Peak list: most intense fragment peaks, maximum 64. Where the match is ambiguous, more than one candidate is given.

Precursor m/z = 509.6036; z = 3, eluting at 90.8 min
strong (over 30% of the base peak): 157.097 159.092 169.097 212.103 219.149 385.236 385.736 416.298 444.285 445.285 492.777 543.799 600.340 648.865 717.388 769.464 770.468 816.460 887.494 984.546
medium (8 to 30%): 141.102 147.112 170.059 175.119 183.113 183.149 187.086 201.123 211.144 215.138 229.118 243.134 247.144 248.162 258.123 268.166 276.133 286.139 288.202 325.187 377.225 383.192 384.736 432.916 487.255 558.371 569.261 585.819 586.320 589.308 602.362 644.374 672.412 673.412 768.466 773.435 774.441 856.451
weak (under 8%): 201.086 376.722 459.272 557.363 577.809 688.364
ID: GVEAWPAVDADLRK
Certainty: 0.99
Modifications: none
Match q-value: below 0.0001
Observed mass: 1525.789 Da
Explained peaks:
  147.112 y1
  416.298 y3
  602.362 y5
  717.388 y6
  816.460 y7
  887.494 y8
  984.546 y9
  492.777 y9++
  585.819 y10++
  157.097 b2
  286.139 b3
  268.166 PAV internal
  383.192 PAVD internal
  159.092 immonium W
  586.320 y10++ isotope

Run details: The sample: organism: Bdellovibrio bacteriovorus; material: cells; extract: whole cell extract; method: Q Exactive, HCD, 120 min gradient. Peptides were generated by digestion with trypsin. Fragmentation | HCD.